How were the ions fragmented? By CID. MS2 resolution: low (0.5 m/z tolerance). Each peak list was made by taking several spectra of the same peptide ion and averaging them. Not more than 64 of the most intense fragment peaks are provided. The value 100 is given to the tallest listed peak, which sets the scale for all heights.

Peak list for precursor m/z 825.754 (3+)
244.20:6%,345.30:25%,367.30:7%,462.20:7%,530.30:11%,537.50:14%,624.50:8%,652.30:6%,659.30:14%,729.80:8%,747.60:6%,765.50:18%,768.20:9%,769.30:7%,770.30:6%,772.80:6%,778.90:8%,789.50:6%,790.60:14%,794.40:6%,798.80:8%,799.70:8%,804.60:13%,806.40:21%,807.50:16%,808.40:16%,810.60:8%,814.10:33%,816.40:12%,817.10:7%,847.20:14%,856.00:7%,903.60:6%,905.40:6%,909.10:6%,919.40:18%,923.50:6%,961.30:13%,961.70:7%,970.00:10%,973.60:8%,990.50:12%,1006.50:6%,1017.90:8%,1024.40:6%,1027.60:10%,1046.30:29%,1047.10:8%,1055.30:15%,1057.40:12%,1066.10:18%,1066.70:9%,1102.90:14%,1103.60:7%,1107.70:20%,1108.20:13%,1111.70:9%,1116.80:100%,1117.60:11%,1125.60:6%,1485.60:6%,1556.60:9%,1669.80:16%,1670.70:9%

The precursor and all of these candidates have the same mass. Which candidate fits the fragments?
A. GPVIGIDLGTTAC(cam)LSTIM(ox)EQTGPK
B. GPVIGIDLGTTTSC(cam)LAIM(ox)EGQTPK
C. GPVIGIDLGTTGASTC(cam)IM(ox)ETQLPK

GPVIGIDLGTTTSC(cam)LAIM(ox)EGQTPK (B).

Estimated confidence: 99%
What each peak is: 1116.80 (b22++) | 1046.30 (y20-H2O++) | 345.30 (y3) | 806.40 (y7) | 1107.70 (b22-H2O++ or b12-H2O) | 919.40 (y8) | 765.50 (b8) | 1066.10 (b21++) | 1669.80 (b17) | 1055.30 (y20++) | 537.50 (b6) | 659.30 (y6) | 847.20 (y16-H2O++) | 804.60 (b9-H2O) | 990.50 (y9) | 530.30 (y5) | 970.00 (y18++) | 1111.70 (y21++) | 1670.70 (b17 isotope) | 1556.60 (b16) | 778.90 (b16++) | 1103.60 (y10) | 856.00 (y16++) | 367.30 (b4) | 244.20 (y2) | 1485.60 (b15) | 905.40 (b10-H2O) | 903.60 (y17-H2O++) | 923.50 (b10) | 747.60 (b8-H2O) | 794.40 (a9) | 909.10 (b18++) | 652.30 (b7) | 1006.50 (b11-H2O) | 1024.40 (b11) | 1125.60 (b12) | 789.50 (y7-NH3)